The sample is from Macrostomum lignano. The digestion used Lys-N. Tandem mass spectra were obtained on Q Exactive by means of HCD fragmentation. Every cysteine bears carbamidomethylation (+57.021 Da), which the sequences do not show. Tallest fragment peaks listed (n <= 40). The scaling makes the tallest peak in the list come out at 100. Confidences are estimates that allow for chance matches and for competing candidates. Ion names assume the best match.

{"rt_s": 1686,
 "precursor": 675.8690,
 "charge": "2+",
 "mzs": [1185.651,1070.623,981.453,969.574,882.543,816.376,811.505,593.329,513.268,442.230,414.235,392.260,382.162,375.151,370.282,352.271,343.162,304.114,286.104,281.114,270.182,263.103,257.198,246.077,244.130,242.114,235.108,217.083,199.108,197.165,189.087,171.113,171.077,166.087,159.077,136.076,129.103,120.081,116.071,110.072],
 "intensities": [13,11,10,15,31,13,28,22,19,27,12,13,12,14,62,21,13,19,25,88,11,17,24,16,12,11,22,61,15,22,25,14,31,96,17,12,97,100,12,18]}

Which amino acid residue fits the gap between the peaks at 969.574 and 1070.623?
Here the gap is 101.049, a match for threonine (T) with its residue mass of 101.048.

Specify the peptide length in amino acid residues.
Number of residues: 13.

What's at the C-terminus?
F, that is, phenylalanine.

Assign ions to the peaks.
120.081 immonium F, 159.077 internal AS, 166.087 y1+, 171.077 internal TS-H2O, 171.113 internal VA, 189.087 internal TS, 199.108 internal PT, 217.083 internal TD, 244.130 internal SGV, 257.198 b2+, 263.103 y2-H2O+, 281.114 y2+, 286.104 internal STD-H2O, 304.114 internal STD, 343.162 internal PTSG, 352.271 b3-H2O+, 370.282 b3+, 375.151 internal ASTD, 382.162 y3+, 442.230 internal PTSGV, 513.268 internal PTSGVA, 593.329 b12++, 811.505 b8+, 882.543 b9+, 969.574 b10+, 981.453 y10+, 1070.623 b11+, 1185.651 b12+

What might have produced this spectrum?
#1 KKLPTSGVASTDF: 99%

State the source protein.
Vitellogenin domain-containing protein (BOX15_Mlig024341g3, A0A267GF58), residues 350 to 362 (shared; other genes: 4).

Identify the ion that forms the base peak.
The identity of the m/z 120.081 peak is immonium F: the immonium ion of phenylalanine.

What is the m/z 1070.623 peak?
The m/z 1070.623 peak is b11+, meaning the first 11 residues (KKLPTSGVAST), charge 1+.